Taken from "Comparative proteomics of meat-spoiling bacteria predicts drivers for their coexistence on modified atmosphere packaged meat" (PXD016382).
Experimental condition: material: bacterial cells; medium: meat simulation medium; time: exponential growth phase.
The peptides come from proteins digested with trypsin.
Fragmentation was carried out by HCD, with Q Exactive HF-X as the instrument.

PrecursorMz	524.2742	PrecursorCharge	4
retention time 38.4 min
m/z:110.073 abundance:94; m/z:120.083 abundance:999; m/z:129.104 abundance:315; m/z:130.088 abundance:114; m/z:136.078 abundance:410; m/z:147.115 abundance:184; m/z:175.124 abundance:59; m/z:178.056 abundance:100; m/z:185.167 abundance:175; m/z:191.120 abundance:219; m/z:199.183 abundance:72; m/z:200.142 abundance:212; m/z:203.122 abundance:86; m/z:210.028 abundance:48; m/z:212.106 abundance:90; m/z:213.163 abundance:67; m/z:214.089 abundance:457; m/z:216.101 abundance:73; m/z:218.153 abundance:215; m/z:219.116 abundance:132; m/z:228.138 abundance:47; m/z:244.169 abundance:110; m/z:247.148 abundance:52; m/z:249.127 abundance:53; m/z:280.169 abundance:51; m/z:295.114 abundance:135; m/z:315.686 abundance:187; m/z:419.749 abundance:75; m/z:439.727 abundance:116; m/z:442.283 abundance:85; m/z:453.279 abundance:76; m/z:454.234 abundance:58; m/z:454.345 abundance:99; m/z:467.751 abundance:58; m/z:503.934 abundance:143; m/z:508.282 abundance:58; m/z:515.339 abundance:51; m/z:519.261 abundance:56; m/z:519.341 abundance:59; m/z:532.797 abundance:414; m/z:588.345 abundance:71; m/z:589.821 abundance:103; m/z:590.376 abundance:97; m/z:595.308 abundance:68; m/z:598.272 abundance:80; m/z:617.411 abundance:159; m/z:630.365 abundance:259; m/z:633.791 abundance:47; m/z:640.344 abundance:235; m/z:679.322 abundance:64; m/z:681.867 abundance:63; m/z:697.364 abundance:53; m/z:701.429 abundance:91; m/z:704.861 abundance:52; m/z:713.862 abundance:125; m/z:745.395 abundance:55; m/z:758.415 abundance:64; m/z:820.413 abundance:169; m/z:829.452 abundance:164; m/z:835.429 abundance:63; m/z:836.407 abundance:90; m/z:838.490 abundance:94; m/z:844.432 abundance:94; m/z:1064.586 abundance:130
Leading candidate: KIIVYPNAGDDYDPETKR - strong
Mods: none | Chemical formula: C93H144N24O31 | Theoretical neutral mass: 2093.0429 Da | Precursor error: +11.8 ppm | Intensity explained: 15% | Organism: Leuconostoc gelidum | Precursor neutral mass: 2093.068 Da | Residues the ladder does not order: K1-V4, P6-N7, G9-Y12, P14-R18
Peak annotations: Imm-Y 136.078; y5 630.365; y5++ 315.686; b5 617.411; b4 454.345; y10++ 598.272; y6 745.395; y11++ 633.791
Likely co-fragmented peptide: FM[Oxidation]TNPEHIQIEAK [z=3] - y1 147.115; y2 218.153; b2 295.114; y5 588.345; y6 701.429; y7 838.490; y9 1064.586